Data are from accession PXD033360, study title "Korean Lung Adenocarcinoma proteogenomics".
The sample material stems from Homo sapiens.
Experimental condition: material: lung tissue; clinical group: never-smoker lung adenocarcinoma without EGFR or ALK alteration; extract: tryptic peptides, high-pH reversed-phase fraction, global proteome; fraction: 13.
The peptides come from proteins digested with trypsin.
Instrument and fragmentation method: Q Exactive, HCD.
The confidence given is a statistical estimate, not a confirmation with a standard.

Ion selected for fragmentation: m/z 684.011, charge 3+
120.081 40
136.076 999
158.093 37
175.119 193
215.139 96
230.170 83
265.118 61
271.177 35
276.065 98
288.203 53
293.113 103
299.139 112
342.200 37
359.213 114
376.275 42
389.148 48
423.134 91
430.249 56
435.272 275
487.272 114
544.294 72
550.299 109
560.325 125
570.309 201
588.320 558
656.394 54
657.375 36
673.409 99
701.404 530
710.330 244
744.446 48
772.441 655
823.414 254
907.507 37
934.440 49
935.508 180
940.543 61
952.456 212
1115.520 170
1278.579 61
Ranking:
1) (+229.16)-EAGTLAYYEIC(+57.02)DFLR (confident, 99%)
Molecular formula: C90[13C]4H141N20[15N]O28S | Calculated monoisotopic mass: 2049.0080 Da | Backbone bonds with an ion: 14 of 14 | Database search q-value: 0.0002 | Taxon: Homo sapiens | Precursor neutral mass: 2049.011 Da | Stretches of unproven order: none
Interpreted peaks:
136.08  imm Y
772.44  b6
588.32  b4
701.40  b5
435.27  y3
823.41  y6
710.33  y5
952.46  y7
570.31  b4-H2O
175.12  y1
935.51  b7
1115.52  y8
560.33  a4
487.27  b3
359.21  b1
550.30  y4
293.11  YE internal
673.41  a5
276.07  C(+57.02)D internal
215.14  TL internal
423.13  C(+57.02)DF internal
230.17  intact tag
265.12  YE-CO internal
1278.58  y9
430.25  b2
288.20  y2
934.44  y7-H2O
744.45  a6
389.15  IC(+57.02)D internal
120.08  imm F
907.51  a7
158.09  y1-NH3
271.18  y2-NH3